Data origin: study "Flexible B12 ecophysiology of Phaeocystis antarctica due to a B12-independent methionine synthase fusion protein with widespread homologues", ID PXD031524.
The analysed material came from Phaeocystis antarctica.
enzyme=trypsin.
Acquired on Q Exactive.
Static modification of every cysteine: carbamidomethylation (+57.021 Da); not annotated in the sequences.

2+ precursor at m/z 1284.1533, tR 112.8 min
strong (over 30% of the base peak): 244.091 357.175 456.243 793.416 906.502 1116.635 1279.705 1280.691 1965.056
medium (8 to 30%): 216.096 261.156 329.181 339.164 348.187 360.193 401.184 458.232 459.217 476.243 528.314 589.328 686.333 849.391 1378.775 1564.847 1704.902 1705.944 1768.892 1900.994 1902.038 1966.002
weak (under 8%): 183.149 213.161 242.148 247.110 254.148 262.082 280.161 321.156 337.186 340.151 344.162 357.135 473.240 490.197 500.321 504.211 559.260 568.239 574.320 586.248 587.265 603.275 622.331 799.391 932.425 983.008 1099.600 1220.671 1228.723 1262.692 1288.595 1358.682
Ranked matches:
#1 NELVM(+15.99)PVGM(+15.99)WVYPILGFIQSNK [99%]
Mods: oxidation on M5 and oxidation on M9; Monoisotopic mass: 2566.2964 Da; Precursor mass error: -1.7 ppm; Explained intensity: 79%; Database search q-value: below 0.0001; Organism: Phaeocystis antarctica; Measured neutral mass: 2566.292 Da
Identified fragments:
- 261.16: y2+
- 348.19: y3+
- 476.24: y4+
- 589.33: y5+
- 793.42: y7+
- 906.50: y8+
- 1116.64: y10+
- 1279.71: y11+
- 1378.78: y12+
- 1564.85: y13+
- 1768.89: y15+
- 1965.06: y17+
- 983.01: y17++
- 244.09: b2+
- 357.18: b3+
- 456.24: b4+
- 603.28: b5+
- 799.39: b7+
- 1288.60: b11+
- 458.23: y4-H2O+
- 459.22: y4-NH3+
- 1099.60: y10-NH3+
- 1262.69: y11-NH3+
- 1704.90: y15-CH4SO+
- 339.16: b3-H2O+
- 340.15: b3-NH3+
- 586.25: b5-NH3+
- 216.10: a2+
- 329.18: a3+
- 213.16: LV internal
- 242.15: IQ internal
- 247.11: VM(+15.99) internal
- 254.15: PVG internal
- 344.16: VM(+15.99)P internal
- 360.19: LVM(+15.99) internal
- 401.18: M(+15.99)PVG internal
- 528.31: PILGF internal
- 587.27: PVGM(+15.99)W internal
- 686.33: PVGM(+15.99)WV internal